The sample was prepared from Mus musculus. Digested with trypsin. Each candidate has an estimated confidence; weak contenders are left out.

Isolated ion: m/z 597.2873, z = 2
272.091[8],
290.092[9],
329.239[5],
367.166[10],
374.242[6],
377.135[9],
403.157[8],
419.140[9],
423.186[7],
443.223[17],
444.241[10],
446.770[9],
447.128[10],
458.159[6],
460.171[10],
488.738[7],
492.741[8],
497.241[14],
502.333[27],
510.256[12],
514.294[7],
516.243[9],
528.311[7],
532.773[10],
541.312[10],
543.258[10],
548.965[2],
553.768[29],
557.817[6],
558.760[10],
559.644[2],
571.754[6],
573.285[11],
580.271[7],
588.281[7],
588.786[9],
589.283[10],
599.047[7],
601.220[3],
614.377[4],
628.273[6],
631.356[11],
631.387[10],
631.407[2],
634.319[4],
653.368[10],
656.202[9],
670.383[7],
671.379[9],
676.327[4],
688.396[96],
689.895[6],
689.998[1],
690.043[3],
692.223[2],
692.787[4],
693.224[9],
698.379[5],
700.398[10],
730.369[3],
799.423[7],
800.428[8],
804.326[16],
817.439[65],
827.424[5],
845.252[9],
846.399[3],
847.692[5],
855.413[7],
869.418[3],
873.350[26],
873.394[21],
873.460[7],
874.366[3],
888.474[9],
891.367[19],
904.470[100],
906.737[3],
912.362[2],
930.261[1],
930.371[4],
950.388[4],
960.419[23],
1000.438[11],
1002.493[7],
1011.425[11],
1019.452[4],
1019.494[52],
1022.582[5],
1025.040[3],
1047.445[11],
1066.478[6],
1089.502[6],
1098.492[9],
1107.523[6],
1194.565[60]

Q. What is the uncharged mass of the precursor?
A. Mass (neutral) 1192.560 Da, computed as (m/z − 1.00728) × 2.

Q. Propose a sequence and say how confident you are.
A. SSDSEGEKAGVK (prob. 99%)

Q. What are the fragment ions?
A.
  904.47 y9
  688.40 y7
  817.44 y8
  1019.49 y10
  553.77 y11 2+
  502.33 y5
  873.35 b9-H2O
  891.37 b9
  510.26 y10 2+
  1047.45 b11
  589.28 precursor-H2O 2+ 2nd isotope
  377.14 b4
  419.14 int(SDSE)
  588.79 precursor-H2O 2+ isotope
  671.38 y7-NH3
  272.09 b3-H2O
  588.28 precursor-H2O 2+
  799.42 y8-H2O
  670.38 y7-H2O
  1089.50 y11-NH3
  374.24 y4
  930.37 b10-H2O

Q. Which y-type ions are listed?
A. y4, y5, y7, y8, y9, y10 and y11.